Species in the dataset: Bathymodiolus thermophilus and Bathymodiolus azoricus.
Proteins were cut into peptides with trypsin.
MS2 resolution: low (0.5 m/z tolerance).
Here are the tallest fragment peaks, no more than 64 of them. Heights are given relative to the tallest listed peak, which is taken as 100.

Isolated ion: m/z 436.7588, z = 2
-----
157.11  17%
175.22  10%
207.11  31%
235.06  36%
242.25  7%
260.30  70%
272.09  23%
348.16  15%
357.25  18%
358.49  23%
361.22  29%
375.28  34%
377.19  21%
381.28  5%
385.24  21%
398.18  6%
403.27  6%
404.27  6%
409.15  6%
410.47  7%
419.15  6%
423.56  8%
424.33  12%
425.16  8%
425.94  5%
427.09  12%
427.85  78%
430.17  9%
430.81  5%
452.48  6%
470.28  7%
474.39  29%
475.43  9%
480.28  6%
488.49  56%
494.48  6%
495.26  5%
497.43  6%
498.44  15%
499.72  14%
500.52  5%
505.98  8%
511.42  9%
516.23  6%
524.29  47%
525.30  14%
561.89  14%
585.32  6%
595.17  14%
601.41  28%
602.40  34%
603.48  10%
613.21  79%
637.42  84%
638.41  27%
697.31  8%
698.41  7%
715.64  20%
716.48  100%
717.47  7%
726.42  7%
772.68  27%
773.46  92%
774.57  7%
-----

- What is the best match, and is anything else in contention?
  VGDLLDLK 99%

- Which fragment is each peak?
  b2 (157.11); y2-H2O (242.25); y2 (260.30); b3 (272.09); y3-H2O or a4 (357.25); y3 (375.28); b4 (385.24); prec-H2O++ (427.85); b5-H2O (480.28); y4 (488.49); b5 (498.44); a6 (585.32); y5 (601.41); b6 (613.21); y6 (716.48); y6 isotope (717.47); b7 (726.42); y7 (773.46); y7 isotope (774.57)